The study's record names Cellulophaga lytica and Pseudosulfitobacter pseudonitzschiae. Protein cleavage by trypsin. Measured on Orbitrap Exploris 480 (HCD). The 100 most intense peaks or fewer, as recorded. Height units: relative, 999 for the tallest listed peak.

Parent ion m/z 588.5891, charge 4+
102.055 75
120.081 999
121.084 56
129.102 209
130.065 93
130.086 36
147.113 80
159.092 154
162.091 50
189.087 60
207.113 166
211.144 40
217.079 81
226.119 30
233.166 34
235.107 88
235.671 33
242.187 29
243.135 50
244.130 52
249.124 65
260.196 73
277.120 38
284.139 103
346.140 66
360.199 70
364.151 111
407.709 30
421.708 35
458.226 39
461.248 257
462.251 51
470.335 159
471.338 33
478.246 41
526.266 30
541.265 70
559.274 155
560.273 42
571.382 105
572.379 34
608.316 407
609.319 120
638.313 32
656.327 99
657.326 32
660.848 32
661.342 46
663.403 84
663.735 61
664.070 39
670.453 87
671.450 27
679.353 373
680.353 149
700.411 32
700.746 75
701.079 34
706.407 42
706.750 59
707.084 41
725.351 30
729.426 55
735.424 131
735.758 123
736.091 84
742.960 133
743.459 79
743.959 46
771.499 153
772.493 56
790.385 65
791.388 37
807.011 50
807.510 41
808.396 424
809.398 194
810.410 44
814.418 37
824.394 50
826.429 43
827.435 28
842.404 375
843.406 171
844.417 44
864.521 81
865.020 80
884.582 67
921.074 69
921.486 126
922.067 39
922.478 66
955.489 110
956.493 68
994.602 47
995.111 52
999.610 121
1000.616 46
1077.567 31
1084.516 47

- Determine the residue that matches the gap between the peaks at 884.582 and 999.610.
  With a residue mass of 115.027, aspartate (D) matches the gap of 115.028.

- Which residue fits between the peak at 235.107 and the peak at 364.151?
  Peak-to-peak difference 129.044; matches glutamate (E), residue mass 129.043.

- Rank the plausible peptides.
  FSEFLDKPFLKDLTVTPIIK
Confidence in the match: 99%
Close rivals: nothing close

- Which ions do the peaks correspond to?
  120.081 is imm. F, 129.102 is y1-H2O, 207.113 is a2, 470.335 is y4, 771.499 is y7, 742.960 is y13++, 735.424 is y19+++, 735.758 is y19+++ iso1, 999.610 is y9, 364.151 is b3, 571.382 is y5, 235.107 is b2, 670.453 is y6, 663.403 is y17+++, 736.091 is y19+++ iso2, 864.521 is y15++, 865.020 is y15++ iso1, 147.113 is y1, 743.459 is y13++ iso1, 102.055 is imm. E, 260.196 is y2, 921.074 is y16++, 884.582 is y8, 346.140 is b3-H2O, 663.735 is y17+++ iso1, 121.084 is imm. F iso1, 995.111 is y17++ iso1, 807.011 is y14++, 994.602 is y17++, 743.959 is y13++ iso2, 1000.616 is y9 iso1, 706.407 is y18+++, 807.510 is y14++ iso1, 664.070 is y17+++ iso2, 130.086 is y1-NH3, 235.671 is y4++, 471.338 is y4 iso1, 242.187 is y2-H2O, 671.450 is y6 iso1
Further peaks fit a co-eluting peptide: KDDVTPWLEAFTNAR/3 at m/z 588.30, with 244.130 is b2, 360.199 is y3, 458.226 is b4, 461.248 is y4, 559.274 is b5, 608.316 is y5, 656.327 is b6, 679.353 is y6, 808.396 is y7, 842.404 is b7, 921.486 is y8, 955.489 is b8